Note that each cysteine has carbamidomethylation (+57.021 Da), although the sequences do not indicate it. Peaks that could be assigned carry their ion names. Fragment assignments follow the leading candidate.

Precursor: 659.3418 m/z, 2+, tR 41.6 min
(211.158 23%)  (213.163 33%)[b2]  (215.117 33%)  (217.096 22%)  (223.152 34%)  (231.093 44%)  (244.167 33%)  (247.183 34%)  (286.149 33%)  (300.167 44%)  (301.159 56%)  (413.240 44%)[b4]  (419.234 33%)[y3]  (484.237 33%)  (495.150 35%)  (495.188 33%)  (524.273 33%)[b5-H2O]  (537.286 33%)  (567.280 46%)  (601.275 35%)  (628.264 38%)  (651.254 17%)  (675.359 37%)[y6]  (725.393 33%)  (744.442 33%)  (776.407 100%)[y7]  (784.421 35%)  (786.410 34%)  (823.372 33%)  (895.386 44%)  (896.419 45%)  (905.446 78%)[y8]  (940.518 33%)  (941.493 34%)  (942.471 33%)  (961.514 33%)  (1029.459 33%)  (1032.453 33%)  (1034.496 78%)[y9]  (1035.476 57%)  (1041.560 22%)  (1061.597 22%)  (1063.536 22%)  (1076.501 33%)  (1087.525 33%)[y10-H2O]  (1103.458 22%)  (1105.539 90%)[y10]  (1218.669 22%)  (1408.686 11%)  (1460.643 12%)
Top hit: VLAEETGQAFPR
Probability correct: 99%
Modified residues: none; Molecular formula: C58H92N16O19; Precursor mass error: -2.6 ppm; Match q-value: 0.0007; Precursor neutral mass: 1316.669 Da

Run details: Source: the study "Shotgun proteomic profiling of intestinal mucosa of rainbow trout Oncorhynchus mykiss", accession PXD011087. Source organism: Oncorhynchus mykiss. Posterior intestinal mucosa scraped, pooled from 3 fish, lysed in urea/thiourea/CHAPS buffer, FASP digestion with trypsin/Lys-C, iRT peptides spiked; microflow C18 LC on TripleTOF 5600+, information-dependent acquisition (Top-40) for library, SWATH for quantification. enzyme=trypsin. What were the spectra measured on? TripleTOF 5600.